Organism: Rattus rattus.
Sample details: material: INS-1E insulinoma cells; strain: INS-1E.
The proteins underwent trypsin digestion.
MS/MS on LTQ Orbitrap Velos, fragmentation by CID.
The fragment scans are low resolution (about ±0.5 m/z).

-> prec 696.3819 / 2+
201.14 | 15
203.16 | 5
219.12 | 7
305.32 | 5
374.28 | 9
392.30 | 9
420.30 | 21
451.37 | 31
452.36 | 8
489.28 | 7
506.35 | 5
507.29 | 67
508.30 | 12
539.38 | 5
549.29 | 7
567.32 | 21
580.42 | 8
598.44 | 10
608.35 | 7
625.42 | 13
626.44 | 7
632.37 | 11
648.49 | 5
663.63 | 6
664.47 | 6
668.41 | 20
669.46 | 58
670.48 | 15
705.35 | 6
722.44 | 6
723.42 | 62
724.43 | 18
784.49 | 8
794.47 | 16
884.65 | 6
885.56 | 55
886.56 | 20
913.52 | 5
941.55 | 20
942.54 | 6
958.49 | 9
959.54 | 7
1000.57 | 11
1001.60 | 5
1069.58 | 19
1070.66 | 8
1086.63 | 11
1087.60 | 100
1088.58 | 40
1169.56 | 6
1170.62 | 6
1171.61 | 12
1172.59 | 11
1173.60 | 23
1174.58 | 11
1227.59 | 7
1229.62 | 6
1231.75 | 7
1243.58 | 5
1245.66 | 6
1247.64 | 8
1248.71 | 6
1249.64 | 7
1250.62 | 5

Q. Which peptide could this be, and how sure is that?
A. [iTRAQ8plex]-SDTDAFK[iTRAQ8plex]
Reliability: 99%
Alternative assignments: none close

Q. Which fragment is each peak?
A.
507.29 → b2
723.42 → b4
669.46 → y3
885.56 → y5
451.37 → y1
941.55 → b6
886.56 → y5 M+1
724.43 → b4 M+1
794.47 → b5
670.48 → y3 M+1
508.30 → b2 M+1
1000.57 → y6
598.44 → y2
392.30 → b1
452.36 → y1 M+1
784.49 → y4
608.35 → b3
489.28 → b2-H2O
705.35 → b4-H2O
942.54 → b6 M+1
1001.60 → y6 M+1
913.52 → a6

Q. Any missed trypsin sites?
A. No, none.

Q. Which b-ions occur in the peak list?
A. b1, b2, b3, b4, b5 and b6.